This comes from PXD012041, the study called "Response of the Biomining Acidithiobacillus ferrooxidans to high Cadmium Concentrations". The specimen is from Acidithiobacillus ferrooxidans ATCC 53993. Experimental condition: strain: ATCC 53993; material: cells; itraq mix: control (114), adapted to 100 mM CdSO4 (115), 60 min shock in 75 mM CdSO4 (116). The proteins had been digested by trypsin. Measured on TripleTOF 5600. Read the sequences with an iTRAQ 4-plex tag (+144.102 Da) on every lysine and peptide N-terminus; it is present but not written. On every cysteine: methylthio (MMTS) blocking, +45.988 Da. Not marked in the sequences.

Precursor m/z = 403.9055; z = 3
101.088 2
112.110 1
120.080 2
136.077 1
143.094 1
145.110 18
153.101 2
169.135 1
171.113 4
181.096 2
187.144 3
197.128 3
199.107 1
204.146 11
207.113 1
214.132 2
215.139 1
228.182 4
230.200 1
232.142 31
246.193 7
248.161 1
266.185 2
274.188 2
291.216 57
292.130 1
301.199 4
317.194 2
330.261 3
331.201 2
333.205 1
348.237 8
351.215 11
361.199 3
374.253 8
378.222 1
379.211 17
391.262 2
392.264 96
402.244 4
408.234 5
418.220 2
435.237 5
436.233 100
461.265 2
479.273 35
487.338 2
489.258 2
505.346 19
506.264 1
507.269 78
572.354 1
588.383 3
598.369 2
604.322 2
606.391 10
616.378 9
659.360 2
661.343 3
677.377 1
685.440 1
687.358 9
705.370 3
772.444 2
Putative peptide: SFGAPTITK (prob. 99%)
Modified residues: only the fixed ones
From protein: Chaperonin GroEL (groEL, B5EN19)
Position in protein: 43-51
Organism: Acidithiobacillus ferrooxidans
Neutral mass: 1208.695 Da
Fragment annotation: F immonium = 120.080; tag ion = 145.110; internal-PT-CO = 171.113; internal-PT-H2O = 181.096; internal-TI-CO = 187.144; internal-TI-H2O = 197.128; internal-PT = 199.107; a1 = 204.146; internal-TI = 215.139; b1 = 232.142; y1-NH3 = 274.188; y1 = 291.216; a2 = 351.215; b2-H2O = 361.199; y2-H2O = 374.253; b2 = 379.211; y2 = 392.264; a3 = 408.234; b3-H2O = 418.220; b3 = 436.233; a4 = 479.273; y3-H2O = 487.338; b4-H2O = 489.258; y3 = 505.346; b4 = 507.269; y4-H2O = 588.383; b5 = 604.322; y4 = 606.391; a6 = 677.377; y5-H2O = 685.440; b6-H2O = 687.358; b6 = 705.370